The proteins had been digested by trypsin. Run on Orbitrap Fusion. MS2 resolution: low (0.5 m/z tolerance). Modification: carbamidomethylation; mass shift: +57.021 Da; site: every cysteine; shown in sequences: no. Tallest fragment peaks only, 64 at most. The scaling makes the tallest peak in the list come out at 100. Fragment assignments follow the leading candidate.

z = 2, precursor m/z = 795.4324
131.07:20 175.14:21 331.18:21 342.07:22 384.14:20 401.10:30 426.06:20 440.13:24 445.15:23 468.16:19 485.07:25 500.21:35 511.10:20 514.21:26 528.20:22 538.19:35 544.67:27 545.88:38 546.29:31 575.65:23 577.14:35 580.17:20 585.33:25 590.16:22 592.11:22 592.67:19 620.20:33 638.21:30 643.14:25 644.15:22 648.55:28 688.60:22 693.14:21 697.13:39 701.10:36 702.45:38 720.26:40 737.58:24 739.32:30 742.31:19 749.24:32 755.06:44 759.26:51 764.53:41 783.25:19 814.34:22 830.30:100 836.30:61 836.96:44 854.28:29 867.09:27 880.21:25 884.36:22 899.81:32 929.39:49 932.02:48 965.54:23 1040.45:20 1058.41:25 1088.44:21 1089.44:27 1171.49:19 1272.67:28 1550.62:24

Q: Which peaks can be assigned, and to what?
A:
- 830.30: y9
- 929.39: y10
- 702.45: y7
- 546.29: y5
- 401.10: b4-H2O
- 1272.67: y13
- 514.21: b5-H2O
- 1058.41: y11
- 643.14: b6-H2O
- 445.15: y4
- 528.20: y5-H2O
- 331.18: y3
- 1040.45: y11-H2O
- 1171.49: y12
- 742.31: b7-H2O

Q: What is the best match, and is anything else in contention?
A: GLM[+15.9949]TLEVGAGVTNLAK
Probability: 99%

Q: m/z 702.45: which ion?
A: Ion: y7. m/z: 702.45. Corresponds to the last 7 residues (GVTNLAK), charge 1+.

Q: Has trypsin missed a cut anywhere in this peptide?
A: Missed cleavages: none.